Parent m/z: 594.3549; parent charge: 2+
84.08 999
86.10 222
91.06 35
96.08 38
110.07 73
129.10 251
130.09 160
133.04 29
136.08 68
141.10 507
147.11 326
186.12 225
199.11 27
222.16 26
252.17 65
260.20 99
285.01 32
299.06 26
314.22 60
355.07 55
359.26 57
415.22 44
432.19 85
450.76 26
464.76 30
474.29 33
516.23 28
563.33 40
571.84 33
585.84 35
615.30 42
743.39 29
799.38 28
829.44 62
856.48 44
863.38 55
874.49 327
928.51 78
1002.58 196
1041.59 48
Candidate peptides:
  K[Carbamidomethyl]KGTLEDVIK	uncertain
  [Carbamidomethyl]-KKGTLEDVIK	outside chance
Positional isomers that this scan does not fully resolve.
Taxon: Acetivibrio thermocellus
Fragment annotation under the best match:
immonium K-NH3: 84.08
immonium L/I: 86.10
y1-H2O: 129.10
y1-NH3: 130.09
y1: 147.11
y2: 260.20
b2: 314.22
y3: 359.26
b7++: 415.22
b8++: 464.76
y4: 474.29
prec-NH3++: 585.84
b7: 829.44
y8-H2O: 856.48
y8: 874.49
b8: 928.51
y9: 1002.58
b9: 1041.59

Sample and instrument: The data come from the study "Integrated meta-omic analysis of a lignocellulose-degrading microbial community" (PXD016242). Sample details: organism: SEM1b microbial consortium (Ruminiclostridium thermocellum, Coprothermobacter proteolyticus, Methanothermobacter thermautotrophicus and others); material: cells from culture; medium: spruce cellulose medium; time: 23 h. Protein cleavage by trypsin. Measured on Q Exactive (HCD).